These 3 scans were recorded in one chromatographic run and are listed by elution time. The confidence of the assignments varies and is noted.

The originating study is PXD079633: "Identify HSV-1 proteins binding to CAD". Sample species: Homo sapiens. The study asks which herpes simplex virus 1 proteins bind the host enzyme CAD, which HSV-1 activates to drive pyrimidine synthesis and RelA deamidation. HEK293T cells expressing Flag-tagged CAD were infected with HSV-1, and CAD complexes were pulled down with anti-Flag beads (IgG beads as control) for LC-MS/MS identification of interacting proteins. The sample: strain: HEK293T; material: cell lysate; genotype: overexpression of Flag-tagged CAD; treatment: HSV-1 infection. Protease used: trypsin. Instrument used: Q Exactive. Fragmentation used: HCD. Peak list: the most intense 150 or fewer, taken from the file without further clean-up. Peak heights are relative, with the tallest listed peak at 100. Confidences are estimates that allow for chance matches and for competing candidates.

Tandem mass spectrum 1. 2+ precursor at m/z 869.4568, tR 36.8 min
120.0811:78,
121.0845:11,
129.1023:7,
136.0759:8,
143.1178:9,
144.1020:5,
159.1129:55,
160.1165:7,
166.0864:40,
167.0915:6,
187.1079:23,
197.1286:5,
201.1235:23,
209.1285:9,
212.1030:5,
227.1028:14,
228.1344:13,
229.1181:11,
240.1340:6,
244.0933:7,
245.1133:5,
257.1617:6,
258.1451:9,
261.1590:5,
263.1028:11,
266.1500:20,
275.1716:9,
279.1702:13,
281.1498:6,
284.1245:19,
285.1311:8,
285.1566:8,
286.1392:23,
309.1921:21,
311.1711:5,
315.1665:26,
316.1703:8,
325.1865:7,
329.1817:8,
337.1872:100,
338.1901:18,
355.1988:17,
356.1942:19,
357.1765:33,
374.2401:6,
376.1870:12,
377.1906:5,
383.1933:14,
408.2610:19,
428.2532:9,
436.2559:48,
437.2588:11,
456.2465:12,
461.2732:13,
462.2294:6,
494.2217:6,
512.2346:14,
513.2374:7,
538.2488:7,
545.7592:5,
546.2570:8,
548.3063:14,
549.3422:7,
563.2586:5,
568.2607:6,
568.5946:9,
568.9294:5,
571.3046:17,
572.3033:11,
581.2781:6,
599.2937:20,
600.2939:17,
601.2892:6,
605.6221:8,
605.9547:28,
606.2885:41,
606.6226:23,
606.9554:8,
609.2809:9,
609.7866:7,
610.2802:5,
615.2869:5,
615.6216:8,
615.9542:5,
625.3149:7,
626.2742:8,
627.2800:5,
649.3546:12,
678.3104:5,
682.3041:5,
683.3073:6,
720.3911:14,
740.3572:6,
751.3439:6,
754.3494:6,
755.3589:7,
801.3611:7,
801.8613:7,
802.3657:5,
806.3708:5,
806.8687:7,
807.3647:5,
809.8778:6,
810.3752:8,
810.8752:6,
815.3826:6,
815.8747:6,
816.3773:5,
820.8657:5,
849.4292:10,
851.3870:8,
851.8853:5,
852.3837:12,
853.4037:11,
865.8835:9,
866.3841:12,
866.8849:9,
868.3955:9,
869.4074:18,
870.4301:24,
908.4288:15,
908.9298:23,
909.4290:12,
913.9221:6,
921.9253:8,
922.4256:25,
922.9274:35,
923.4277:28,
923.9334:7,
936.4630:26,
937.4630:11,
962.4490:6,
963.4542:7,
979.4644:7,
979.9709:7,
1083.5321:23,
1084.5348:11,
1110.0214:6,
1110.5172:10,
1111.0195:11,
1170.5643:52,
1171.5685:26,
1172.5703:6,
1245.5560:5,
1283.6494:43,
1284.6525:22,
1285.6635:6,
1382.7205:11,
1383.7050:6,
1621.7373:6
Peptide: (cam)-LGGAVLSFSEATSSVQK (uncertain, 60%)
Peak assignments:
- y2, 275.1716
- y3, 374.2401
- y4, 461.2732
- y5, 548.3063
- y6, 649.3546
- y7, 720.3911
- y8, 849.4292
- y9, 936.4630
- y10, 1083.5321
- y11, 1170.5643
- y12, 1283.6494
- y13, 1382.7205
- b2, 228.1344
- b3, 285.1566
- b4, 356.1942
- y1-H2O, 129.1023
- y2-NH3, 258.1451
- a1, 143.1178
- a3, 257.1617
- internal SVQ, 315.1665
- F immonium, 120.0811
- F immonium isotope, 121.0845
- internal SVQ isotope, 316.1703
- y9 isotope, 937.4630
- y10 isotope, 1084.5348
- y11 isotope, 1171.5685
- y11 2nd isotope, 1172.5703
- y12 isotope, 1284.6525
- y12 2nd isotope, 1285.6635

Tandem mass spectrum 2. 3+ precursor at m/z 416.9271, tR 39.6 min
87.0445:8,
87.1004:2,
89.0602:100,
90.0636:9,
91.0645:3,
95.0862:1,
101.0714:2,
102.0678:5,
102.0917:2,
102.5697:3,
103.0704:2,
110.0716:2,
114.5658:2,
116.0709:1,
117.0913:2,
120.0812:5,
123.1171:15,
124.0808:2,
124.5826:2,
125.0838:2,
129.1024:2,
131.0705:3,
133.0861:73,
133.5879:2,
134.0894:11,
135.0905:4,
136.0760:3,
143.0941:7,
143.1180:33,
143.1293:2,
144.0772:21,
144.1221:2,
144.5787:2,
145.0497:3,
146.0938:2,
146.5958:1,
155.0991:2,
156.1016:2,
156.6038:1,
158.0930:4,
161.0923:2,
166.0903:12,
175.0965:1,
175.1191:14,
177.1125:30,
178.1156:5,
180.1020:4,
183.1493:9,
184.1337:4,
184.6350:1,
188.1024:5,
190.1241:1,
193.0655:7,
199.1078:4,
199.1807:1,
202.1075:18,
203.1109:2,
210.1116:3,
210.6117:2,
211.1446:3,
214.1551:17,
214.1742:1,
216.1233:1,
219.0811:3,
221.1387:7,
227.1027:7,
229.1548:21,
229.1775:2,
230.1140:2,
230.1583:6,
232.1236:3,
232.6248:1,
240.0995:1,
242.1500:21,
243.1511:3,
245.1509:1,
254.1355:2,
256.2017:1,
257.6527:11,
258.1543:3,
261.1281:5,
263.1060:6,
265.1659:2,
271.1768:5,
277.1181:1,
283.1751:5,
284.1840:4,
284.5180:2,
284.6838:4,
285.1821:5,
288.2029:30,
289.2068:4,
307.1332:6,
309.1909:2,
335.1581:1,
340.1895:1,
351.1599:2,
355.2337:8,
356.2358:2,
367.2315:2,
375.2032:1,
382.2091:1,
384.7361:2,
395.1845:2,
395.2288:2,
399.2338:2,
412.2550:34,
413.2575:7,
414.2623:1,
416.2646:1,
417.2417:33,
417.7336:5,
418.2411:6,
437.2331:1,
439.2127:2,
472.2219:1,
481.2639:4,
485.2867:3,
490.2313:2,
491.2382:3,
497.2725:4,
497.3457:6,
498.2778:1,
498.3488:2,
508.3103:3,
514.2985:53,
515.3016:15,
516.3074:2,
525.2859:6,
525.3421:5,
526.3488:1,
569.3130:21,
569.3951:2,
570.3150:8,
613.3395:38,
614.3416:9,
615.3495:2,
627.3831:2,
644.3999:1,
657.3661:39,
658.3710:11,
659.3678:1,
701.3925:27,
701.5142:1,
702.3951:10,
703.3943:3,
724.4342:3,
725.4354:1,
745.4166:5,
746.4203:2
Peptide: (cam)-LALGIPLPELR (favoured, 70%)
Peak assignments:
- y1, 175.1191
- y2, 288.2029
- y4, 514.2985
- y4 2+, 257.6527
- y5, 627.3831
- y6, 724.4342
- b2, 242.1500
- b3, 355.2337
- b4, 412.2550
- b5, 525.3421
- y1-NH3, 158.0930
- y2-NH3, 271.1768
- y3-H2O, 399.2338
- y4-NH3, 497.2725
- a1, 143.1180
- a2, 214.1551
- a5, 497.3457
- internal LPE, 340.1895
- a1 isotope, 144.1221
- b2 isotope, 243.1511
- y4 2+ isotope, 258.1543
- y2 isotope, 289.2068
- b3 isotope, 356.2358
- b4 isotope, 413.2575
- b4 2nd isotope, 414.2623
- y4-NH3 isotope, 498.2778
- a5 isotope, 498.3488
- y4 isotope, 515.3016
- y4 2nd isotope, 516.3074
- b5 isotope, 526.3488
- y6 isotope, 725.4354

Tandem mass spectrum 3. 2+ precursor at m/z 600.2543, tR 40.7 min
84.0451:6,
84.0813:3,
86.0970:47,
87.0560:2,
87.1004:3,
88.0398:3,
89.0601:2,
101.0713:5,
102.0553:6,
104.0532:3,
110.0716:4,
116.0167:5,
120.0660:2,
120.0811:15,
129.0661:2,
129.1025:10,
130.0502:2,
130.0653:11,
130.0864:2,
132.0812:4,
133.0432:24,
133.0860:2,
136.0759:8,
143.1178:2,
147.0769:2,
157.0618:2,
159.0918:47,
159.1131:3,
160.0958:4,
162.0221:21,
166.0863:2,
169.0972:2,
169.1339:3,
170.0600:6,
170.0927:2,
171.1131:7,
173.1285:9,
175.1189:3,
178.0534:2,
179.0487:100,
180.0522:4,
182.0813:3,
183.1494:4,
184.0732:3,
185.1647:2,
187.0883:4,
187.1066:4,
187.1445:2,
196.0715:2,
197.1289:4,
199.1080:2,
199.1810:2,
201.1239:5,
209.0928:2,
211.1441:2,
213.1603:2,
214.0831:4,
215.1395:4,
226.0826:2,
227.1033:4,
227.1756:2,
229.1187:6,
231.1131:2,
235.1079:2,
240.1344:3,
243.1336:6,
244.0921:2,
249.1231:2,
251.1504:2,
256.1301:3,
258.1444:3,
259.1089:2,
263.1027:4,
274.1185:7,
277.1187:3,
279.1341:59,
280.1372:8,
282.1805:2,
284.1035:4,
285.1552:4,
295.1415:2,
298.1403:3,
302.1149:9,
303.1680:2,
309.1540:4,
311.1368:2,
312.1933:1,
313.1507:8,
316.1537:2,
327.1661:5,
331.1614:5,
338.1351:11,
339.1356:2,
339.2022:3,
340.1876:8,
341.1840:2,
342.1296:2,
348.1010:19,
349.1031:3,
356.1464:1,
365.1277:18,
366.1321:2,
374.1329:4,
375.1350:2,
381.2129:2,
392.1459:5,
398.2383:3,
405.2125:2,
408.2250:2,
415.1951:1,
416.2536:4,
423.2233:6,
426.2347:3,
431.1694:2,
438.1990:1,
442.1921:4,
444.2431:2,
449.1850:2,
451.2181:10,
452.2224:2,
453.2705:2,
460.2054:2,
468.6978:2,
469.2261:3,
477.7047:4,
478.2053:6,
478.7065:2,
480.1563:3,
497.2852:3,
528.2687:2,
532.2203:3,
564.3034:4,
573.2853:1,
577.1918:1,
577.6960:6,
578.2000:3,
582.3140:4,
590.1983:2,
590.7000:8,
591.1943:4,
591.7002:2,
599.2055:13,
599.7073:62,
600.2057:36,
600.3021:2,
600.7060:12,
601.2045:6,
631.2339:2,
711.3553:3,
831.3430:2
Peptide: IGSSVEFDWC(cam) (secure, 99%)
Peak assignments:
- y1, 179.0487
- y2, 365.1277
- y3, 480.1563
- b2, 171.1131
- b3, 258.1444
- b5, 444.2431
- b6, 573.2853
- b3-H2O, 240.1344
- b4-H2O, 327.1661
- b5-H2O, 426.2347
- a2, 143.1178
- a5, 416.2536
- internal GSSV, 331.1614
- internal EFD-H2O, 374.1329
- internal EFD, 392.1459
- internal FDW, 449.1850
- E-H2O immonium, 84.0451
- L/I immonium, 86.0970
- D immonium, 88.0398
- E immonium, 102.0553
- F immonium, 120.0811
- C(cam) immonium, 133.0432
- W immonium, 159.0918
- L/I immonium isotope, 87.1004
- W immonium isotope, 160.0958
- y1 isotope, 180.0522
- y2 isotope, 366.1321
- internal EFD-H2O isotope, 375.1350